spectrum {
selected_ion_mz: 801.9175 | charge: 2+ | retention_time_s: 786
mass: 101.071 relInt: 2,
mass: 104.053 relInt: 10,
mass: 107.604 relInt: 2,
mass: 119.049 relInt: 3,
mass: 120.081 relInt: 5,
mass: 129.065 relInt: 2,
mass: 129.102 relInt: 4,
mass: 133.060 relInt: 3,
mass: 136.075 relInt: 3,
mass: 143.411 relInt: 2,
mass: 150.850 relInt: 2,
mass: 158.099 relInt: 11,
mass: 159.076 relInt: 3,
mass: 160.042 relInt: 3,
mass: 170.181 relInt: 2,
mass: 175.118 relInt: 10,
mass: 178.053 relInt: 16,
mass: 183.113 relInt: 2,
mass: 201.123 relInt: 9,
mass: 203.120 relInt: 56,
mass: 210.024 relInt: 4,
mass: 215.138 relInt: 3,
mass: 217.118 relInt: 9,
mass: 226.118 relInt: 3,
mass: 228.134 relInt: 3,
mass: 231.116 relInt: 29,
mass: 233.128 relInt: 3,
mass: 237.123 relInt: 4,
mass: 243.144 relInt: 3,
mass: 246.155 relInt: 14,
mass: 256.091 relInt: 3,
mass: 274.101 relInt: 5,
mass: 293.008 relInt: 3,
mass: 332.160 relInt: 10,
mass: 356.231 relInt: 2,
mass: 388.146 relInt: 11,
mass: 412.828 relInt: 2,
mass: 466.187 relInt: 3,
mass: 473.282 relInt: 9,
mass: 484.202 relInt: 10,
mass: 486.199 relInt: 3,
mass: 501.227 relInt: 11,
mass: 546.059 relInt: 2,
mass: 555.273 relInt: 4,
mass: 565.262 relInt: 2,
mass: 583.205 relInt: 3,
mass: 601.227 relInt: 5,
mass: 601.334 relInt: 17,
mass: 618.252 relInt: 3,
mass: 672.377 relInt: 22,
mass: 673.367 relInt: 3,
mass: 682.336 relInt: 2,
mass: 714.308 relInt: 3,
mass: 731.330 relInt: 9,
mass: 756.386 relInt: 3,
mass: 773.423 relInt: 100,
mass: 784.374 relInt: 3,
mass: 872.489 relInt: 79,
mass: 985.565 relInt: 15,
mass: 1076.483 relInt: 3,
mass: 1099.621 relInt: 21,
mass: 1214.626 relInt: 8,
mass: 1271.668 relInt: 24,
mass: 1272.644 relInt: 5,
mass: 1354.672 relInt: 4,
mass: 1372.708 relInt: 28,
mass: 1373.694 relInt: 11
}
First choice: MVTGDNLVTAQNIAR
Estimated probability: 0.99
Modifications: none
Formula: C66H115N21O23S
Error: +0.6 ppm
Intensity explained: 77%
Bond coverage: 12 of 14
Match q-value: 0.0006
Protein match: Calcium-transporting ATPase PAT1 (patA, P54678)
Organism: Dictyostelium discoideum
Measured neutral mass: 1601.820 Da
Assignments:
175.12: y1 +R
246.16: y2 +A
473.28: y4 +NI
601.33: y5 +Q
672.38: y6 +A
773.42: y7 +T
872.49: y8 +V
985.57: y9 +L
1099.62: y10 +N
1214.63: y11 +D
1271.67: y12 +G
1372.71: y13 +T
231.12: b2 +MV
332.16: b3 +T
618.25: b6 +GDN
731.33: b7 +L
756.39: y7-NH3
1354.67: y13-H2O
486.20: b5-H2O
601.23: b6-NH3
714.31: b7-NH3
203.12: a2
159.08: int(TG)
183.11: int(VT-H2O)
201.12: int(VT)
228.13: int(NL)
256.09: int(TGD-H2O)
274.10: int(TGD)
388.15: int(TGDN)
101.07: immonium Q
104.05: immonium M

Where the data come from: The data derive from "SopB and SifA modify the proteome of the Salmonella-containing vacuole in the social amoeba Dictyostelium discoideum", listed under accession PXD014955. The study covers Dictyostelium discoideum and Salmonella enterica subsp. enterica serovar Typhimurium str. 14028S. Recorded for this sample: fraction: gel slice 1. The peptides come from proteins digested with trypsin. Mass spectrometer Q Exactive, fragmentation HCD.